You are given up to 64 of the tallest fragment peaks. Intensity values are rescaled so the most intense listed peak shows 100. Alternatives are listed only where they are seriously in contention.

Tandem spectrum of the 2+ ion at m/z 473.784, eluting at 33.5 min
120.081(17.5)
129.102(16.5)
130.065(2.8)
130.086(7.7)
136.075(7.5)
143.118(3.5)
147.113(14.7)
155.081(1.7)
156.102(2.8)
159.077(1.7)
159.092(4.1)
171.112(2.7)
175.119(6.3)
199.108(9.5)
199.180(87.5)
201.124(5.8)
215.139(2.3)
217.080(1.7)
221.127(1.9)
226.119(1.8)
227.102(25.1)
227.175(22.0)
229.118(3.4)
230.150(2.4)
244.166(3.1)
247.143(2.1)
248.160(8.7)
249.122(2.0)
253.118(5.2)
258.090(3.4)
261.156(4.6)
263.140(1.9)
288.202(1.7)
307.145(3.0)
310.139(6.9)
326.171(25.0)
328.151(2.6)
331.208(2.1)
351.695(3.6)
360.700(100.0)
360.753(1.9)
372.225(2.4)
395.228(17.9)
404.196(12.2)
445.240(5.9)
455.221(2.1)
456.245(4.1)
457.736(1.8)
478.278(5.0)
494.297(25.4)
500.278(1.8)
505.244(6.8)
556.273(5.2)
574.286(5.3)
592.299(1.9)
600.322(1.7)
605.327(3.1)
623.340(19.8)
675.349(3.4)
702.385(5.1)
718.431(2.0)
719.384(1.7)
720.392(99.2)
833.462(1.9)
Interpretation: LLPEVFTK
Posterior probability: 99%
Modified residues: none
Elemental formula: C46H75N9O12
Cleavages seen: 6 of 7
Order taken from the database: none
Peak labels: Imm-F 120.081, y(1)-H2O 129.102, y(1)-NH3 130.086, y(1) 147.113, internal PE-CO 199.108, a(2) 199.180, internal EV-CO 201.124, internal FT-CO 221.127, internal PE 227.102, b(2) 227.175, internal EV 229.118, y(2)-H2O 230.150, internal VF 247.143, y(2) 248.160, internal FT 249.122, internal PEV 326.171, y(6)-H2O^2 351.695, y(6)^2 360.700, y(3) 395.228, y(4) 494.297, internal PEVFT 574.286, y(5)-H2O 605.327, y(5) 623.340, y(6)-H2O 702.385, y(6) 720.392

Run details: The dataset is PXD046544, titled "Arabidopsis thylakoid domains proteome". Sampled organism(s): Arabidopsis thaliana. Sample details: strain: Col-0; genotype: wild type; material: thylakoid grana fraction. The digesting enzyme was trypsin. Acquisition: HCD on Q Exactive.